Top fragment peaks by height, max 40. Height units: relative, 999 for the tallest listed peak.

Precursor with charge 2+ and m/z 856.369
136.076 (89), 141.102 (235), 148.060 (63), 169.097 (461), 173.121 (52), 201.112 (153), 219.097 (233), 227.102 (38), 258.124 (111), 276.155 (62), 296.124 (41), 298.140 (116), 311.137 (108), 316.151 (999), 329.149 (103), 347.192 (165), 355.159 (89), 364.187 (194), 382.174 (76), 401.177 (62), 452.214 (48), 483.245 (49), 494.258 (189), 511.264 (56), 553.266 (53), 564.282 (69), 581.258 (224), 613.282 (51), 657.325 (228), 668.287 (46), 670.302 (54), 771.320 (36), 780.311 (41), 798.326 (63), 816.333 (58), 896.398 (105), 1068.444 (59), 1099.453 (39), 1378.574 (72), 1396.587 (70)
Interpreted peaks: y1 = 148.060, y2 = 219.097, y3 = 316.151, y6 = 613.282, y7 = 670.302, y9 = 896.398, b3 = 329.149, b8 = 816.333, b11 = 1099.453, b14 = 1396.587, y3-H2O = 298.140, b3-H2O = 311.137, b8-H2O = 798.326, b14-H2O = 1378.574, internal-AP-CO = 141.102, internal-AP = 169.097, internal-PE = 227.102, internal-EGPA = 355.159, internal-PEGPA = 452.214, internal-PEGPAE = 581.258
Interpretation: QEAPSESSPEGPAEPAE - 90%
Mods: none
Molecular formula: C70H106N18O32
Calculated mass: 1710.7221 Da
Intensity explained: 64%
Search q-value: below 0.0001
Source protein: Myristoylated alanine-rich C-kinase substrate (MARCKS, P16527)
Residues: 265-281
Species: Gallus gallus
Order taken from the database: Q1-A3, P4-S8, P9-E10, P12-E14

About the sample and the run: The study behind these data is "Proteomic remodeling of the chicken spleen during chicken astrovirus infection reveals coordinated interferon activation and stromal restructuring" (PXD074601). The sample comes from Gallus gallus. Sample conditions: strain: specific-pathogen-free White Leghorn; material: spleen; time: 4 days post-infection. Digestion of the proteins employed trypsin. Which instrument? Q Exactive.